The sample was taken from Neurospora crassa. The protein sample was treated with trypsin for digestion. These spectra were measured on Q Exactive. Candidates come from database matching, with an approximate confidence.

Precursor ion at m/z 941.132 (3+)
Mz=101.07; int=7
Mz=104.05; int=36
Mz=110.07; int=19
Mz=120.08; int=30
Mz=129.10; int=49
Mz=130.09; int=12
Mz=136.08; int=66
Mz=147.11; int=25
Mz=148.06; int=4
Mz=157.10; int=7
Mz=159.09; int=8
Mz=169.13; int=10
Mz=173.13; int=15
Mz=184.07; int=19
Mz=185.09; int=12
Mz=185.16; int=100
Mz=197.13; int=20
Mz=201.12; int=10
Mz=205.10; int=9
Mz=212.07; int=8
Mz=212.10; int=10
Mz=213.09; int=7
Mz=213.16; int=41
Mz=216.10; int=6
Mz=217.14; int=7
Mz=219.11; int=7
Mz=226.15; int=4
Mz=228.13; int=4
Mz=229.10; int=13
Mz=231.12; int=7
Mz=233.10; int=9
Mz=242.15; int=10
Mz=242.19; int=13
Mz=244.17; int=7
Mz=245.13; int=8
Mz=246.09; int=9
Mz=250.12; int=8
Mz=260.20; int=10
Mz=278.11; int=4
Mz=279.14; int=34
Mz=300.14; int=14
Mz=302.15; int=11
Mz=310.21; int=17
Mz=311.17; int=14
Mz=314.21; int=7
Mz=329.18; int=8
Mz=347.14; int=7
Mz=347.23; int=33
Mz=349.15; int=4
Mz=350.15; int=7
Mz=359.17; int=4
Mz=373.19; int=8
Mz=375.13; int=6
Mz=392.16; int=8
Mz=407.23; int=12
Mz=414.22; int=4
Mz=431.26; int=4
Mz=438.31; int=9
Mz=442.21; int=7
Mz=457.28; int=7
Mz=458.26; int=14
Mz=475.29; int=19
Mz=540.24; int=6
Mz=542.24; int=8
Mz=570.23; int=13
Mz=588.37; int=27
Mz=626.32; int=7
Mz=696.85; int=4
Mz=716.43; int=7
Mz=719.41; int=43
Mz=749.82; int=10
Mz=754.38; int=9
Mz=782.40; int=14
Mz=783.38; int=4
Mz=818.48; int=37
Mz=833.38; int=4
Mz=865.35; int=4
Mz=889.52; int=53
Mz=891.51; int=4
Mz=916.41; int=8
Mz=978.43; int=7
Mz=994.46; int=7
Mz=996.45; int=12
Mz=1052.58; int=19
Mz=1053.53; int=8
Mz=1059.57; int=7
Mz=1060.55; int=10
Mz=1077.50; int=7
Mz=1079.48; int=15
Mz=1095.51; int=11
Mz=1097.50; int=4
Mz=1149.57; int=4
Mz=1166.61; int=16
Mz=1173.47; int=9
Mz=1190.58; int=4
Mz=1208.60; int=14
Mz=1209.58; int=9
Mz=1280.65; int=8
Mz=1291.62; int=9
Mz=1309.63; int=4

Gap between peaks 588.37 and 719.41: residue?
The residue mass of methionine (M) is 131.04, which matches the gap of 131.04.

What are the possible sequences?
VIYGPDHPDTITTMNNYAVMLQSIK (prob. 99%)

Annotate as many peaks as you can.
[(101.07, "Imm-Q"), (104.05, "Imm-M"), (110.07, "Imm-H"), (129.10, "y1-H2O"), (130.09, "y1-NH3"), (136.08, "Imm-Y"), (147.11, "y1"), (173.13, "int SI-CO"), (185.09, "int PD-CO"), (185.16, "a2"), (201.12, "int SI"), (205.10, "int TM-CO"), (213.09, "int PD"), (213.16, "b2"), (216.10, "int QS"), (217.14, "int ML-CO"), (229.10, "int NN"), (231.12, "int VM"), (233.10, "int TM"), (242.15, "int LQ"), (242.19, "y2-H2O"), (245.13, "int ML"), (246.09, "int MN"), (250.12, "int NY-CO"), (260.20, "y2"), (278.11, "int NY"), (302.15, "int AVM"), (311.17, "int LQS-H2O"), (329.18, "int LQS"), (347.14, "int TMN"), (347.23, "y3"), (349.15, "int NYA"), (350.15, "int PDH"), (373.19, "int MLQ"), (392.16, "int NNY"), (457.28, "y4-H2O"), (458.26, "y4-NH3"), (475.29, "y4"), (588.37, "y5"), (696.85, "b13-H2O++"), (719.41, "y6"), (782.40, "b7"), (818.48, "y7"), (889.52, "y8"), (994.46, "b9"), (1052.58, "y9"), (1077.50, "b10-H2O"), (1095.51, "b10"), (1166.61, "y10"), (1190.58, "b11-H2O"), (1208.60, "b11"), (1291.62, "b12-H2O"), (1309.63, "b12")]

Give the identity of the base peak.
The identity of the m/z 185.16 peak is a2: the first 2 residues (VI), charge 1+, minus CO.

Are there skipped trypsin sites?
Count: 0.